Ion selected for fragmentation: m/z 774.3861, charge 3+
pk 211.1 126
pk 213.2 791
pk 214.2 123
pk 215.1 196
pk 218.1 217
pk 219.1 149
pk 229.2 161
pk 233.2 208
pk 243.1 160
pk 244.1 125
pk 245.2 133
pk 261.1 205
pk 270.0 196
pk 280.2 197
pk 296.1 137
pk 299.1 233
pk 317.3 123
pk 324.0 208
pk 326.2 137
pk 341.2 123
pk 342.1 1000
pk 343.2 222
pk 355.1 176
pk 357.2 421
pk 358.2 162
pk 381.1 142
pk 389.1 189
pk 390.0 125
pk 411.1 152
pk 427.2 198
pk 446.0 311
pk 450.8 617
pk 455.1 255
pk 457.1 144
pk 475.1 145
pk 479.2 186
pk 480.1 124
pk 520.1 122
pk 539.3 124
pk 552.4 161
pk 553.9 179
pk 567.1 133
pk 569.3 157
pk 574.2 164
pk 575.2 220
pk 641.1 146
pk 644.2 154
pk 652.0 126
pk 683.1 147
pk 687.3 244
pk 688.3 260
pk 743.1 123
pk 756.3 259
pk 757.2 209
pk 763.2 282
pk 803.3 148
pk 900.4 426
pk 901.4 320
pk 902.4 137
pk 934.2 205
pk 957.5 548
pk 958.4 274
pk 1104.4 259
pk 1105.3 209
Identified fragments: y2 at 218.1, y3 at 317.3, y4 at 446.0, y5 at 575.2, y6 at 688.3, y7 at 803.3, y8 at 900.4, y8^2 at 450.8, y9 at 957.5, y14^2 at 756.3, y17^2 at 934.2, b2 at 213.2, b3 at 342.1, y3-18 at 299.1, a4 at 427.2, y10 or y20^2 at 1104.4, y9 13C at 958.4
Best hit: IVEIPVC[+57.0215]YGGEFGPDLEEVAK (confidence 0.99)
Mods: carbamidomethylation on C7
Elemental formula: C105H161N23O34S
Calculated monoisotopic mass: 2320.1297 Da
Precursor error: +2.9 ppm
Backbone bonds with an ion: 12 of 20
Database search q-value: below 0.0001
Measured neutral mass: 2320.136 Da
Order not shown by the fragments: I1-V2, P5-C7, Y8-F12, A20-K21

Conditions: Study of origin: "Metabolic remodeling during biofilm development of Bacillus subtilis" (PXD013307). The biological material was derived from Bacillus subtilis subsp. subtilis NCIB 3610 = ATCC 6051 = DSM 10. The protein sample was treated with trypsin for digestion. Precursors were fragmented using HCD. The fragment scans are low resolution (about ±0.5 m/z).